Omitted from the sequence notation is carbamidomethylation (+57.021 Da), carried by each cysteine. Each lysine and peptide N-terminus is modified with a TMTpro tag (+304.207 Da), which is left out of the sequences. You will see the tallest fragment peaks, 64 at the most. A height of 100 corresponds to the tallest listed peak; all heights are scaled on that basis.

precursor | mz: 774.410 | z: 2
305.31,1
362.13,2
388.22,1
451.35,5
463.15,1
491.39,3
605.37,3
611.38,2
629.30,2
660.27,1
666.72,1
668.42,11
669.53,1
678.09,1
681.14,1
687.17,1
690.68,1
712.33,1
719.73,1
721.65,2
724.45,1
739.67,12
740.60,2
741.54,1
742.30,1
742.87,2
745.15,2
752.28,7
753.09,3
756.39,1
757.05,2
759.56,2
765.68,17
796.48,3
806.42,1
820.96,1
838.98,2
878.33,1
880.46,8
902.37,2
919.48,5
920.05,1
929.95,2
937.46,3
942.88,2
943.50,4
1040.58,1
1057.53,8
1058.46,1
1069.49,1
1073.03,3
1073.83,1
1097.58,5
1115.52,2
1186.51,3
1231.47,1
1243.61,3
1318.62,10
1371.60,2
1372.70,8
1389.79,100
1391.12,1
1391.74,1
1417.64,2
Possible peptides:
- GENFQGCK - 99%
PTMs: only the fixed ones; Calculated monoisotopic mass: 1546.8059 Da; Cleavages seen: 7 of 7; Protein's organism: Mus musculus; Order not fixed by the main ion series: none
What each peak is: {"765.68": "p-18^2", "668.42": "y3", "880.46": "b5", "1057.53": "y6", "752.28": "b4", "451.35": "y1", "1097.58": "b7", "919.48": "b6-18", "943.50": "y5", "605.37": "b3", "753.09": "b4+i", "937.46": "b6", "491.39": "b2", "796.48": "y4", "1186.51": "y7", "611.38": "y2", "362.13": "b1", "669.53": "y3+i", "1058.46": "y6+i"}

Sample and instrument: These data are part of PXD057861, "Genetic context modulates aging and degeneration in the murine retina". Sample species: Mus musculus. Recorded for this sample: material: retina; mixed conditions: nine mouse strains at 4, 12 and 18 months, both sexes, plus pooled carrier channel. The protease here was trypsin. Precursors were fragmented using CID; instrument: Orbitrap Eclipse. Expect fragment mass errors of up to 0.5 m/z.